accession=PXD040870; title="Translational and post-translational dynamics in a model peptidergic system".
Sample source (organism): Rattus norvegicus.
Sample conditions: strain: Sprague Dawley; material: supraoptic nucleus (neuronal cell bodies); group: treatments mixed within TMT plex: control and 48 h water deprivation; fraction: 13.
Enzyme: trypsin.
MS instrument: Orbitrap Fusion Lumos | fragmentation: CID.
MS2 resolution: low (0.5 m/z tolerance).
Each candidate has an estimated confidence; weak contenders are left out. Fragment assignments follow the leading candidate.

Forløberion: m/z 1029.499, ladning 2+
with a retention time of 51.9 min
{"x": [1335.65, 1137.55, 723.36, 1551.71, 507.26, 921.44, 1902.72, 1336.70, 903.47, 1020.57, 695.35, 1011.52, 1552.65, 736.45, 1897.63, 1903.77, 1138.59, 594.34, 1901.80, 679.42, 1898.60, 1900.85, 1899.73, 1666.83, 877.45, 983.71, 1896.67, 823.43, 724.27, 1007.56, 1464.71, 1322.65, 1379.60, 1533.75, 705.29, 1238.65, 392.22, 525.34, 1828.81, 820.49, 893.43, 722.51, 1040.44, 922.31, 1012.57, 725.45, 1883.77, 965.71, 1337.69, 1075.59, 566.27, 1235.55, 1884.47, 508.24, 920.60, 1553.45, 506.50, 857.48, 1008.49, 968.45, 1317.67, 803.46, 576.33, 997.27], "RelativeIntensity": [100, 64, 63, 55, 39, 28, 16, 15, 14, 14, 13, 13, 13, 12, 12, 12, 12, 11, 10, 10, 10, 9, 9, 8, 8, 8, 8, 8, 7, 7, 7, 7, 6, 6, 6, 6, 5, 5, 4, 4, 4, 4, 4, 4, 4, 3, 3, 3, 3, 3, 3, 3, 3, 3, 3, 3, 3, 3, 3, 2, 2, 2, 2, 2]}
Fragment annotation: y5 (525.34), y7 (679.42), y8 (736.45), y9 (823.43), y11 (1040.44), y12 (1137.55), y13 (1238.65), y14 (1335.65), y15 (1464.71), y16 (1551.71), y17 (1666.83), b1 (392.22), b2 (507.26), b3 (594.34), b4 (723.36), b5 (820.49), b6 (921.44), b8 (1075.59), b9 (1235.55), b10 (1322.65), b11 (1379.60), b17 (1883.77), y14-H2O (1317.67), b3-H2O (576.33), b4-H2O (705.29), b6-H2O (903.47), a3 (566.27), a4 (695.35), a6 (893.43), parent-H2O^2 (1020.57), b4 M+1 (724.27), b6 M+1 (922.31), y12 M+1 (1138.59), y14 M+1 (1336.70), y16 M+1 (1552.65)
Rank 1: [TMTpro]-SDSEPTPGC[Carbamidomethyl]SGPGPGPVR - 0.99
Molecular formula: C79[13C]7H137N23[15N]2O31S
Cleavages seen: 13 of 17
Protein's organism: Rattus norvegicus
Observed mass: 2056.983 Da
Order taken from the database: P12-G13, P14-V17